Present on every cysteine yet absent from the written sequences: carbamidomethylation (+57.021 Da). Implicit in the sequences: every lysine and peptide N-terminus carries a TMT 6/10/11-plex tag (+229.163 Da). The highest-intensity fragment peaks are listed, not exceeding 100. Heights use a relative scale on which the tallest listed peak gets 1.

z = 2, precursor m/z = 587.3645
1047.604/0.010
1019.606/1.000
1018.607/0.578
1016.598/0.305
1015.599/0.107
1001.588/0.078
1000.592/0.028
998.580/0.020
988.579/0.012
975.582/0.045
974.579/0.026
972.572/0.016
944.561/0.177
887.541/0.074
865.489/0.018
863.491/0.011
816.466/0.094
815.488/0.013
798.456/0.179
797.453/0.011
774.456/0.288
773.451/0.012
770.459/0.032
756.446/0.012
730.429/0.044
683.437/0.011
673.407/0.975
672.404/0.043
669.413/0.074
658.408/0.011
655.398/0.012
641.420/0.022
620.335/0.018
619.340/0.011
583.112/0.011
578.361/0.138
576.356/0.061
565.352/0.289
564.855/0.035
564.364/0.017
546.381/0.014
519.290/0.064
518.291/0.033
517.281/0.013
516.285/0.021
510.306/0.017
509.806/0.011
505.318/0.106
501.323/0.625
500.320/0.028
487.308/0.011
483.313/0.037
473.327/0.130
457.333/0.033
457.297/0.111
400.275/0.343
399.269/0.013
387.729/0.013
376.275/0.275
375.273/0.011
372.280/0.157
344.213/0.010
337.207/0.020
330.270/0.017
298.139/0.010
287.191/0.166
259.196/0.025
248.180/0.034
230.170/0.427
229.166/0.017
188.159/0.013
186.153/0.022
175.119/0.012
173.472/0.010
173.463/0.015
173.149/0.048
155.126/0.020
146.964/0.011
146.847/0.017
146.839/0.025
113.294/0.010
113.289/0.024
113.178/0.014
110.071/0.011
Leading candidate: GLTPAEK, 0.99
Modified residues: only the fixed ones | Monoisotopic mass: 1172.7171 Da | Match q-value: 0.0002 | From protein: Ribokinase (CTHT_0030580, G0S3T6) | Residues: 262-268 | Neutral mass: 1172.714 Da | Order not fixed by the main ion series: none
What each peak is: 230.17 (whole tag), 259.20 (a(1)), 287.19 (b(1)), 298.14 (internal PAE), 337.21 (y(4)(2+)), 372.28 (a(2)), 376.28 (y(1)), 387.73 (y(5)(2+)), 400.28 (b(2)), 473.33 (a(3)), 483.31 (b(3)-H2O), 487.31 (y(2)-H2O), 501.32 (b(3)), 505.32 (y(2)), 576.36 (y(3)), 578.36 (precursor-H2O(2+)), 641.42 (a(5)), 655.40 (y(4)-H2O), 669.41 (b(5)), 673.41 (y(4)), 756.45 (y(5)-H2O), 770.46 (a(6)), 774.46 (y(5)), 798.46 (b(6)), 887.54 (y(6))

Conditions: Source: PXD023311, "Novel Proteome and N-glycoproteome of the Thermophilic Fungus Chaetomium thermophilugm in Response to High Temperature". The sample originates from Thermochaetoides thermophila. Recorded for this sample: strain: CGMCC 3.17990; material: mycelium; medium: CCM medium; time: 3 days growth; temperature: 30, 50 and 55 °C mixed in one TMT set; fraction: 3. The peptides come from proteins digested with trypsin. The measurements used Q Exactive Plus as the mass spectrometer and HCD for fragmentation.